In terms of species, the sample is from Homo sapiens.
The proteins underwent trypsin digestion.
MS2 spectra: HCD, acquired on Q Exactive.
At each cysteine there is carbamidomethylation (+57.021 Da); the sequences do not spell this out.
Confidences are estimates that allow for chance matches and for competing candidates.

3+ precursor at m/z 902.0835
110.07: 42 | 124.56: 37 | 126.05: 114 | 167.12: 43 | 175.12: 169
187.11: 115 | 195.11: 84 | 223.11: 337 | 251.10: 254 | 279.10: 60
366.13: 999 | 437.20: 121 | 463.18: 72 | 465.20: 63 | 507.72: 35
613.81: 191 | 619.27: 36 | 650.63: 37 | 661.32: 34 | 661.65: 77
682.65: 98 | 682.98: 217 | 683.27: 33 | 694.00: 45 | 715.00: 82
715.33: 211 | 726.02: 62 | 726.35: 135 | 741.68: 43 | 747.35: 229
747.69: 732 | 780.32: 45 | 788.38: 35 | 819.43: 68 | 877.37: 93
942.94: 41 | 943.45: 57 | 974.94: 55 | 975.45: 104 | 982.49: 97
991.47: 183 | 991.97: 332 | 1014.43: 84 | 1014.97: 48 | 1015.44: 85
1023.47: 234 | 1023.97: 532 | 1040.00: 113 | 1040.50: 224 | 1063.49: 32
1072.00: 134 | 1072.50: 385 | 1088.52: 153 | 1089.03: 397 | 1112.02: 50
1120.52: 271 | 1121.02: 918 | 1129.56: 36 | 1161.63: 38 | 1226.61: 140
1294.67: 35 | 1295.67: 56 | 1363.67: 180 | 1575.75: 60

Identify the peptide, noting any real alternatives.
#1 SYDVPPPPM[+15.9949]EPDHPFYSNISKDR (99%)

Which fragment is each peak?
  110.07 imm H
  175.12 y1
  223.11 a2
  251.10 b2
  366.13 b3
  437.20 a4
  465.20 b4
  613.81 y10 2+
  683.27 internal-PPM[+15.9949]EPD
  788.38 y13 2+
  819.43 y7
  942.94 y16-CH4SO 2+
  943.45 y16-CH4SO 2+ isotope
  974.94 y16 2+
  975.45 y16 2+ isotope
  982.49 y8
  991.47 y17-CH4SO 2+
  991.97 y17-CH4SO 2+ isotope
  1023.47 y17 2+
  1023.97 y17 2+ isotope
  1040.00 y18-CH4SO 2+
  1040.50 y18-CH4SO 2+ isotope
  1063.49 y18-NH3 2+
  1072.00 y18 2+
  1088.52 y19-CH4SO 2+
  1112.02 y19-NH3 2+
  1120.52 y19 2+
  1129.56 y9
  1226.61 y10
  1363.67 y11
  1575.75 y13

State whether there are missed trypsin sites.
1, on the C-terminal side of K21.

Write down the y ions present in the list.
y1, y7, y8, y9, y10, y11, y13, y16, y17, y18 and y19.